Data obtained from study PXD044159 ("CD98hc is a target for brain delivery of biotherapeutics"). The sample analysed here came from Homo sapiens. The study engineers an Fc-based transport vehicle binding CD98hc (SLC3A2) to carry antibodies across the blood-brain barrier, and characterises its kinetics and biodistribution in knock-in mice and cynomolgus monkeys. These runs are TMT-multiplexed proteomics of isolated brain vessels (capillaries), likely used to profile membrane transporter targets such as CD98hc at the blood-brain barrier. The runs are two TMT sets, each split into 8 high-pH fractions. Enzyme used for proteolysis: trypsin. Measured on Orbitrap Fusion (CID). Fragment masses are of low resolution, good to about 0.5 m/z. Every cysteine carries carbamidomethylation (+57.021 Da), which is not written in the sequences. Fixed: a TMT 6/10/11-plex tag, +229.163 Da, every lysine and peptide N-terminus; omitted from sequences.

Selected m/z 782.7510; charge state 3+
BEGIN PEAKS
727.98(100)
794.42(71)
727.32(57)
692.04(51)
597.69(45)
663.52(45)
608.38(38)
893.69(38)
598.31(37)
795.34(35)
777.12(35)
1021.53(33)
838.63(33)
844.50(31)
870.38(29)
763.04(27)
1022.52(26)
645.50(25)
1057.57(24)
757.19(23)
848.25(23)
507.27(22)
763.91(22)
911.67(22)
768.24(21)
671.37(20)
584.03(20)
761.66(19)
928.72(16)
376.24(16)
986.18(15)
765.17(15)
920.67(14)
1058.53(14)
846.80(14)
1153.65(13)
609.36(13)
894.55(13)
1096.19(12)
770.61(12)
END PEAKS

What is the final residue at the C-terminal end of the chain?
It is lysine (K).

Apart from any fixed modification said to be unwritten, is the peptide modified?
None.

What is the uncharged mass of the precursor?
The expression (m/z − 1.00728) × 3 evaluates to 2345.231 Da.

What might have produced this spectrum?
VVQDLSGEHMGAVWTMK
Reliability: 99%

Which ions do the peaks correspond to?
376.24: y1, 507.27: y2, 598.31: b9++, 608.38: y3, 609.36: y3 iso1, 645.50: y9++, 663.52: b10++, 671.37: b4, 692.04: b11++, 727.32: b12++, 794.42: y4, 795.34: y4 iso1, 838.63: y13++, 870.38: b14++, 893.69: y5, 894.55: y5 iso1, 911.67: b15-H2O++, 920.67: b15++, 986.18: b16++, 1021.53: y7, 1022.52: y7 iso1, 1057.57: b8, 1058.53: b8 iso1